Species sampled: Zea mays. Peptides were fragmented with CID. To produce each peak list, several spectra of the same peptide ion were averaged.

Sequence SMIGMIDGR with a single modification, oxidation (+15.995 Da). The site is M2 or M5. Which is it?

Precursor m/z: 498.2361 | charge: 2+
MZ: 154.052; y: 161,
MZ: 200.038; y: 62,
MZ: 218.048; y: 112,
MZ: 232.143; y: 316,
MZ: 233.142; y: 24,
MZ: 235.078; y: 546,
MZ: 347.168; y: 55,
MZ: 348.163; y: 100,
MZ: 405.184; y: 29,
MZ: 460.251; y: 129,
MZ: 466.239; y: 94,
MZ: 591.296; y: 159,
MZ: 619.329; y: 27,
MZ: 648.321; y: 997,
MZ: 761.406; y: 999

Site = M2; peptide = SM[Oxidation]IGMIDGR. Agreement with b2 at 235.078, y6 at 648.321 and y7 at 761.406 is found for M2 but not for M5.

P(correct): 99%
Marked peaks: y2 at 232.143; y3 at 347.168; y4 at 460.251; y5 at 591.296; y6 at 648.321; y7 at 761.406; b2 at 235.078; b3 at 348.163; b4 at 405.184; precursor-CH4SO^2+ at 466.239; y2 M+1 at 233.142